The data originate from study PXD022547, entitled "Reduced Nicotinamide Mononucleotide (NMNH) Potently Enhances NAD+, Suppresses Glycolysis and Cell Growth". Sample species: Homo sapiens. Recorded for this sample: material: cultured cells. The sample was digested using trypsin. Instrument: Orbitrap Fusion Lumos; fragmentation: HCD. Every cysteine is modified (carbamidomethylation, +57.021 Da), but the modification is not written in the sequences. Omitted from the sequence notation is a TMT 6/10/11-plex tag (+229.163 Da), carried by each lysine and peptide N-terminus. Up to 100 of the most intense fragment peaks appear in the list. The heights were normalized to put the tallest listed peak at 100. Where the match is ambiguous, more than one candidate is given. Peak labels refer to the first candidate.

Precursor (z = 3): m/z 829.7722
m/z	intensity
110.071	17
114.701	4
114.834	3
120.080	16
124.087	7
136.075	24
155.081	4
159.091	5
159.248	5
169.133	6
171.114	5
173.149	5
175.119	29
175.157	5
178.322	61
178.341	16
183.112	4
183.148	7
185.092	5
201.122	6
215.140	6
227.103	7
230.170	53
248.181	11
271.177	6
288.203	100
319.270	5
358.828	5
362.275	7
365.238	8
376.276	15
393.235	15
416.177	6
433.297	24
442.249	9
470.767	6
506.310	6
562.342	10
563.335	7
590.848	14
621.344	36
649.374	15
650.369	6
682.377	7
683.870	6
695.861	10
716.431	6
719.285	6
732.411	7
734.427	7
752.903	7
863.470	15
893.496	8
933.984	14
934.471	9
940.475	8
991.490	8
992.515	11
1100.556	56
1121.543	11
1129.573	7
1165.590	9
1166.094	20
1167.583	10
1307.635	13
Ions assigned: 120.08 F immonium; 136.08 Y immonium; 175.12 y1; 230.17 whole tag; 271.18 y2-NH3; 288.20 y2; 365.24 a1; 393.24 b1; 506.31 b2; 590.85 y8++; 621.34 b3; 683.87 y10++; 734.43 b4; 863.47 b5; 933.98 b12++; 991.49 y15++; 992.52 b6; 1100.56 b15++; 1121.54 b7; 1307.64 b9
Potential peptides:
1. YLDLEEEADTTKAFDLR | 0.99
Elemental formula: C105[13C]8H177N23[15N]2O37 | Matched intensity: 52% | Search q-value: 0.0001 | Species: Homo sapiens